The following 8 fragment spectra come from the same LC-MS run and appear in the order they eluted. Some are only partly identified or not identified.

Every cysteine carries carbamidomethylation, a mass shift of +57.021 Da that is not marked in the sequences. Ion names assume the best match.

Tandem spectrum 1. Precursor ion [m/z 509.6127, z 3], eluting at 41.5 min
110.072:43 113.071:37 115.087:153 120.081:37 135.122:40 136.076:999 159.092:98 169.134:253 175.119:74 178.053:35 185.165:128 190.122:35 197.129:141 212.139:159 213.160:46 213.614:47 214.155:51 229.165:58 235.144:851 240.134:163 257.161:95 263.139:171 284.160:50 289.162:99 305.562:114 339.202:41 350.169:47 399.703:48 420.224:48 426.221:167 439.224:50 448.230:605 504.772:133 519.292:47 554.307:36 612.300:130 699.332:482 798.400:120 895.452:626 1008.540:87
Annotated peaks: no ion series assigned
ID: unknown
Precursor neutral mass: 1525.816 Da

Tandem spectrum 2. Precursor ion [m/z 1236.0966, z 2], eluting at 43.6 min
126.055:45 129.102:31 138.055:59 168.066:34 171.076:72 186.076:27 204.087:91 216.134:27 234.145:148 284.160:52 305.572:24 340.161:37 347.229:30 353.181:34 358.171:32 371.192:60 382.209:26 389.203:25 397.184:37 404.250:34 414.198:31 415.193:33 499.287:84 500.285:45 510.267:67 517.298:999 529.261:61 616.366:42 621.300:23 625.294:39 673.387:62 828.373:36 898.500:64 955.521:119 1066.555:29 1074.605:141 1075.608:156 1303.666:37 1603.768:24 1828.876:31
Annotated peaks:
y2	234.145
y3	347.229
y4	404.250
y5	517.298
y6	616.366
y7	673.387
y9	898.500
y10	955.521
y13	1303.666
y16	1603.768
y19	1828.876
b5	358.171
b6	415.193
y1-H2O	129.102
y2-H2O	216.134
y5-H2O	499.287
y11-NH3	1066.555
b5-H2O	340.161
b6-H2O	397.184
b7-H2O	510.267
b8-H2O	625.294
internal P(ox)G	171.076
internal P(ox)GI	284.160
internal P(ox)GIS	371.192
internal PQGV	382.209
y5-H2O isotope	500.285
ID: GATGAGLDGPAGDQGYQGPQGVP(ox)GISK [probable]
Monoisotopic mass: 2470.1724 Da | Precursor mass error: +2.5 ppm | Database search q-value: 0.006 | From protein: Collagen, type IX, alpha 3 (Col9a3, A2ACT7) | Precursor neutral mass: 2470.179 Da

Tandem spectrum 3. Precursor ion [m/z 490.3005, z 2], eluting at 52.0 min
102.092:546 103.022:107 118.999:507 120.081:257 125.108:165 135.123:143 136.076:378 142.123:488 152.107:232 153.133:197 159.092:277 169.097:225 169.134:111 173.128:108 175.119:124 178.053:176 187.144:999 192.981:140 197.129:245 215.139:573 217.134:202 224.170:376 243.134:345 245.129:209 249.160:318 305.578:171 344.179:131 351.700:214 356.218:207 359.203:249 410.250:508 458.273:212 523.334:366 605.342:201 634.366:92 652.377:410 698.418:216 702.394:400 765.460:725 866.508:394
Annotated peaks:
y1	153.133
y2	224.170
y3	410.250
y4	523.334
y5	652.377
y6	765.460
y7	866.508
b2	215.139
y1-H2O	135.123
y5-H2O	634.366
b2-H2O	197.129
a2	187.144
internal LE	243.134
internal TLE	344.179
internal LEL	356.218
Imm-W	159.092
ID: LTLELWAK(+6) [secure]
Monoisotopic mass: 978.5845 Da | Precursor mass error: +1.9 ppm | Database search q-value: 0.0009 | From protein: Chondroitin sulfate proteoglycan 4 (Cspg4, Q8VHY0) | Precursor neutral mass: 978.586 Da

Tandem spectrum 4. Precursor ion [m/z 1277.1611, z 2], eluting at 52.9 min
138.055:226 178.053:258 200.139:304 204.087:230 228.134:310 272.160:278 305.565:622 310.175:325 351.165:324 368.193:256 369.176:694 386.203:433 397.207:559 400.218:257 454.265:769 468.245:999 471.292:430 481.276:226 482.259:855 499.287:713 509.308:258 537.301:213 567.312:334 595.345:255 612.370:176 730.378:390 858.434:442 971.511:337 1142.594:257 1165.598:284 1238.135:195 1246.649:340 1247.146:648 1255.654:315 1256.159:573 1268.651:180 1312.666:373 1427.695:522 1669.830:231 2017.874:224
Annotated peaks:
y2	310.175
y3	397.207
y4	468.245
y5	567.312
y6	730.378
y7	858.434
y8	971.511
y10	1165.598
y11	1312.666
y12	1427.695
b2	228.134
b4	386.203
b5	499.287
b6	612.370
b4-H2O	368.193
b4-NH3	369.176
b5-H2O	481.276
b5-NH3	482.259
b6-NH3	595.345
a2	200.139
a5	471.292
precursor-NH3(2+)	1268.651
internal TGI	272.160
internal ITQG	400.218
ID: QVTGIITQGAR(cit)DFGHIQYVASYK [probable]
Monoisotopic mass: 2552.3023 Da | Precursor mass error: +2.1 ppm | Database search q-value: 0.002 | From protein: Lactadherin (Mfge8, P21956) | Precursor neutral mass: 2552.308 Da

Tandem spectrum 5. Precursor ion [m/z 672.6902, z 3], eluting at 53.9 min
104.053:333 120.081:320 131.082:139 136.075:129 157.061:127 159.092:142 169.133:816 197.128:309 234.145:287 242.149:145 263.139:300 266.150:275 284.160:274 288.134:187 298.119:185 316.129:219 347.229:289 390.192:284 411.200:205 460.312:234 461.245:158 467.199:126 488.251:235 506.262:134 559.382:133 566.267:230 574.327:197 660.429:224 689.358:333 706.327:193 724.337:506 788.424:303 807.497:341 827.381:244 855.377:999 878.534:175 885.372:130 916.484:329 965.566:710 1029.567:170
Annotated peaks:
y2	234.145
y3	347.229
y4	460.312
y5	559.382
y6	660.429
y7	807.497
y8	878.534
y9	965.566
b5	467.199
b6	566.267
b8	724.337
b9	855.377
b8-H2O	706.327
a2	131.082
a9	827.381
internal PV-CO	169.133
internal PV	197.128
internal PVS-H2O	266.150
internal PVS	284.160
Imm-M	104.053
Imm-F	120.081
ID: SANHGVTGMPVSAFTVILSK [secure]
Monoisotopic mass: 2015.0510 Da | Precursor mass error: -1.1 ppm | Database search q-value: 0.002 | From protein: Collagen alpha-1(X) chain (Col10a1, Q05306) | Precursor neutral mass: 2015.049 Da

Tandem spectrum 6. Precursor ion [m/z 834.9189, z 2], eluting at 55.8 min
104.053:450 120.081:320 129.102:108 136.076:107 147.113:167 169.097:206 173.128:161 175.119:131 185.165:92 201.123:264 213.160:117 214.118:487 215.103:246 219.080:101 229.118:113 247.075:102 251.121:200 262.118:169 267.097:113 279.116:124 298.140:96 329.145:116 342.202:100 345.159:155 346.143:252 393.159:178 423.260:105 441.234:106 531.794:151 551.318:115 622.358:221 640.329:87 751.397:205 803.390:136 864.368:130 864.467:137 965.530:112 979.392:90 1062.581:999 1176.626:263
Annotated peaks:
y1	147.113
y3	423.260
y4	551.318
y5	622.358
y6	751.397
y8	965.530
y9	1062.581
y9(2+)	531.794
y10	1176.626
b2	215.103
b3	346.143
y1-H2O	129.102
internal N(deam)M-CO	219.080
internal N(deam)M	247.075
internal MF-CO	251.121
internal FN	262.118
internal MF	279.116
internal EAQ	329.145
internal MFN	393.159
internal PTLE	441.234
internal PTLEAQ	640.329
Imm-M	104.053
Imm-F	120.081
Imm-Y	136.076
ID: VN(deam)MFNPTLEAQYIK [probable]
Monoisotopic mass: 1667.8229 Da | Precursor mass error: +0.2 ppm | From protein: Lactadherin (Mfge8, P21956) | Precursor neutral mass: 1667.823 Da

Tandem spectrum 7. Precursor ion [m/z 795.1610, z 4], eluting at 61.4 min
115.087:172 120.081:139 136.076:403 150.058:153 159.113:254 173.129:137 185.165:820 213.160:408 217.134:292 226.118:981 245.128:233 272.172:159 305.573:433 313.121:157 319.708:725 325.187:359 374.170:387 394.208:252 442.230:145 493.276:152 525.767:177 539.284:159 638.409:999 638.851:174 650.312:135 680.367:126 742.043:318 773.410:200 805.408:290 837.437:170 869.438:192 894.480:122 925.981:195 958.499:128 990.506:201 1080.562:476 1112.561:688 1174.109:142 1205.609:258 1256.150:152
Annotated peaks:
y2	272.172
y5	638.409
y5(2+)	319.708
y8(2+)	525.767
y10(2+)	638.851
y12(2+)	805.408
y13(2+)	869.438
y14(2+)	925.981
y15(2+)	990.506
y17(2+)	1112.561
y17(3+)	742.043
y19(2+)	1205.609
b2	213.160
b4	442.230
b5	539.284
y12-CH4SO(2+)	773.410
y13-CH4SO(2+)	837.437
y15-CH4SO(2+)	958.499
y17-CH4SO(2+)	1080.562
b6-NH3	650.312
a2	185.165
internal PF-CO	217.134
internal PQ	226.118
internal PF	245.128
internal PQV	325.187
internal PFE	374.170
Imm-F	120.081
ID: LVDNPQVSVPFELQWM(ox)LIHCDPLRPR selected as M+2 [probable]; else LVDNPQVSVPFELQW(ox)MLIHCDPLRPR selected as M+2 [outside chance]
Same sequence; the site is what is uncertain.
Monoisotopic mass: 3174.6107 Da | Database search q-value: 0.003 | From protein: Collagen alpha-1(IX) chain (Col9a1, Q05722) | Precursor neutral mass: 3176.615 Da (M+2 peak)

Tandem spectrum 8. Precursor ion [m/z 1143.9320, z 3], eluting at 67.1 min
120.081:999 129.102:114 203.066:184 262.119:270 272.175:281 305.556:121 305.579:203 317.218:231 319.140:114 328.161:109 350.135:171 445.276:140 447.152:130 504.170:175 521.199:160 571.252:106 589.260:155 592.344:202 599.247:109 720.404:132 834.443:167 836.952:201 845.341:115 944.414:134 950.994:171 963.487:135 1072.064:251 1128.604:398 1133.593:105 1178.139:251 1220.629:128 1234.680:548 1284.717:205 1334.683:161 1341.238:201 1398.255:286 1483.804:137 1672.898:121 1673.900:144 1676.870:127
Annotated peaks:
y3	317.218
y4	445.276
y5	592.344
y7	720.404
y8	834.443
y9	963.487
y11	1133.593
y12	1220.629
y13	1334.683
y16	1672.898
y16(2+)	836.952
y19(2+)	950.994
y21(2+)	1072.064
y22(2+)	1128.604
y23(2+)	1178.139
y24(2+)	1234.680
y26(2+)	1341.238
y27(2+)	1398.255
b2	203.066
b3	350.135
b5	521.199
y1-H2O	129.102
b4-NH3	447.152
b5-NH3	504.170
b8-NH3	845.341
b9-NH3	944.414
internal FN	262.119
internal FNG	319.140
internal NNV	328.161
Imm-F	120.081
y16 isotope	1673.900
ID: SDFNGLNNVLVIELGGNPLKNSGIENGAFQGLK selected as M+1 [probable]
Monoisotopic mass: 3427.7736 Da | From protein: Decorin (Dcn, P28654) | Precursor neutral mass: 3428.774 Da (M+1 peak)

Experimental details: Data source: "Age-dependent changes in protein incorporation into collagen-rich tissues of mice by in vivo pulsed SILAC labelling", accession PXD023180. In terms of species, the sample is from Mus musculus. Sample details: treatment: pulsed SILAC heavy lysine diet. Protease: trypsin. For these spectra the fragmentation method was HCD.